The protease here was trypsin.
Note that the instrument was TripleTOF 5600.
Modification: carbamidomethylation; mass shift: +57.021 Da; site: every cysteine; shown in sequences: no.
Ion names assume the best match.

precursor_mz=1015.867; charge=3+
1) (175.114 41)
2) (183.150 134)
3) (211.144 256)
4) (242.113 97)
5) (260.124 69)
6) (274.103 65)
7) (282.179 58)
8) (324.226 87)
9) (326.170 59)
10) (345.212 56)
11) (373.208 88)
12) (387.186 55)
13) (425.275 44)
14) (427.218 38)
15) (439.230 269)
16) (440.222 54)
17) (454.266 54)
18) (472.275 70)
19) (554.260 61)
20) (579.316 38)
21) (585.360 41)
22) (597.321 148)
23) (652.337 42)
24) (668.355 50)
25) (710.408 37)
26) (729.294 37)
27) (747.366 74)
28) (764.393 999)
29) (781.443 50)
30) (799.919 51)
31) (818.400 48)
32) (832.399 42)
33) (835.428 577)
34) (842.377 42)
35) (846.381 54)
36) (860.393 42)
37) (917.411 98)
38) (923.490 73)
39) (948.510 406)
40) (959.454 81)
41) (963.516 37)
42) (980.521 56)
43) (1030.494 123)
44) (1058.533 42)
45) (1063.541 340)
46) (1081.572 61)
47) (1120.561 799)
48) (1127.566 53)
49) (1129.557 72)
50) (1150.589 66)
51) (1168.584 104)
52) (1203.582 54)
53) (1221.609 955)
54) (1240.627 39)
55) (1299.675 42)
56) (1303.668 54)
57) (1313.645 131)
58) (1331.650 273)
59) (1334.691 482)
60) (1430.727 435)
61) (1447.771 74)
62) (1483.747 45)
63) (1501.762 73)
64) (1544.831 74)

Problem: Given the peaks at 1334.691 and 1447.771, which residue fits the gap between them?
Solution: That is a gap of 113.080, so it matches leucine or isoleucine (L/I) (residue mass 113.084).

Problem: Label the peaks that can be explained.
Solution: y3 at 439.230; y4 at 554.260; y6 at 764.393; y7 at 835.428; y8 at 948.510; y9 at 1063.541; y10 at 1120.561; y11 at 1221.609; y12 at 1334.691; y13 at 1447.771; y14 at 1544.831; b3 at 260.124; b4 at 373.208; b5 at 472.275; b6 at 585.360; b10 at 923.490; b11 at 980.521; b12 at 1081.572; b13 at 1168.584; b14 at 1331.650; b15 at 1430.727; b16 at 1501.762; b17++ at 799.919; b20++ at 963.516; y6-NH3 at 747.366; y7-NH3 at 818.400; b3-H2O at 242.113; b5-H2O at 454.266; b13-H2O at 1150.589; b14-H2O at 1313.645; b16-H2O at 1483.747; a4 at 345.212; a14 at 1303.668; int PI-CO at 183.150; int PI at 211.144; int TGD at 274.103; int API at 282.179; int PII at 324.226; int PLD at 326.170; int ITGD at 387.186; int PIIT at 425.275; int PLDT at 427.218; int PIITGD at 597.321

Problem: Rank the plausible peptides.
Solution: TTGLVLGSGHGTSYVAPIITGDLAPLDTYR
Estimated probability: 99%
Runners-up: nothing close